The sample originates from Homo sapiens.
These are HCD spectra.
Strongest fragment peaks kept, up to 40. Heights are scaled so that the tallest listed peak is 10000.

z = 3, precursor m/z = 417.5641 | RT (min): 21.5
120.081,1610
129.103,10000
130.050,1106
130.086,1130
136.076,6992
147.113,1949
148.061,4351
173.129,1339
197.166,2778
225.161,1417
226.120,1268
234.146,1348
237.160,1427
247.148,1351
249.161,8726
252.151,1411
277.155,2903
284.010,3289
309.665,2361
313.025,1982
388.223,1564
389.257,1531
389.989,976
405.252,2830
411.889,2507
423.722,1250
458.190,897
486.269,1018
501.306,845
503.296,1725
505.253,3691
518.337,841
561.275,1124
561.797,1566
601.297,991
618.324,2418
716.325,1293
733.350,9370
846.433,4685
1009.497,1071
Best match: KIYIDDNNKK
Est. probability: 99%
Other candidates: n/a
Modifications: none | Error: +3.0 ppm | From protein: Phosphatidylinositol 5-phosphate 4-kinase type-2 alpha (PIP4K2A, P48426) | Location: 244-253 | Species: Homo sapiens
Matched peaks: 129.10 y1-H2O; 733.35 y6; 249.16 int(IY-CO); 136.08 immonium Y; 846.43 y7; 505.25 y8++; 277.16 int(IY); 405.25 b3; 411.89 parent-NH3+++; 618.32 y5; 309.67 y5++; 147.11 y1; 503.30 y4; 561.80 y9++; 388.22 b3-NH3; 389.26 y3; 225.16 b2-NH3; 252.15 y4++; 716.33 y6-NH3; 423.72 y7++; 130.09 y1-NH3; 1009.50 y8; 486.27 y4-NH3; 601.30 y5-NH3; 458.19 int(IDDN); 501.31 b4-NH3; 518.34 b4